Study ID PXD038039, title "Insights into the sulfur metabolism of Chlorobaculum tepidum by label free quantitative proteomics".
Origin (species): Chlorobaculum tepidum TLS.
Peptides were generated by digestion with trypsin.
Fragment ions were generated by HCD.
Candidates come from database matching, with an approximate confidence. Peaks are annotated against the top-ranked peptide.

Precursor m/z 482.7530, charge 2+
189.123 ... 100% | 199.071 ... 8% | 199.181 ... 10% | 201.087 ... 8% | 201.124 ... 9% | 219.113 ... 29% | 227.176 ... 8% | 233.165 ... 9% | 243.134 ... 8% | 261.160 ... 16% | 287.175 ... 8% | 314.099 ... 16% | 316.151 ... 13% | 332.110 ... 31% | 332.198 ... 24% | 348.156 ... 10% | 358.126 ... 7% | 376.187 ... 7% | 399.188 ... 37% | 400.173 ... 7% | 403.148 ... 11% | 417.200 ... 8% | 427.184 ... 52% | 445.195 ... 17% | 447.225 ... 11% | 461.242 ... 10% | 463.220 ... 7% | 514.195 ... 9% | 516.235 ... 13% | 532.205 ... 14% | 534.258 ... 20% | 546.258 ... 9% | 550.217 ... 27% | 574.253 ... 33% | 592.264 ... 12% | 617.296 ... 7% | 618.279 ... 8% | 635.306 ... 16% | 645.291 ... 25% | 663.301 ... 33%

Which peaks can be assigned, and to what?
189.123 [y2], 199.071 [b2-H2O], 199.181 [int. IL-CO], 219.113 [int. FA], 227.176 [int. IL], 233.165 [int. IF-CO], 261.160 [int. IF], 314.099 [b3-H2O], 316.151 [int. SDI], 332.110 [b3], 332.198 [int. IFA], 376.187 [int. DIF], 417.200 [a4], 427.184 [b4-H2O], 445.195 [b4], 447.225 [int. DIFA], 463.220 [int. SDIF], 574.253 [b5-H2O], 592.264 [b5], 635.306 [a6], 645.291 [b6-H2O], 663.301 [b6]

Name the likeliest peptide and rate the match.
#1 ESDIFAILG - 99%

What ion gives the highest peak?
Ion: y2. m/z: 189.123. Corresponds to the last 2 residues (LG), charge 1+.

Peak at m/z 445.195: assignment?
The signal at m/z 445.195 is annotated b4: the first 4 residues (ESDI), charge 1+.

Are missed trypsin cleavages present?
None were missed.

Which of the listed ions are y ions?
y2.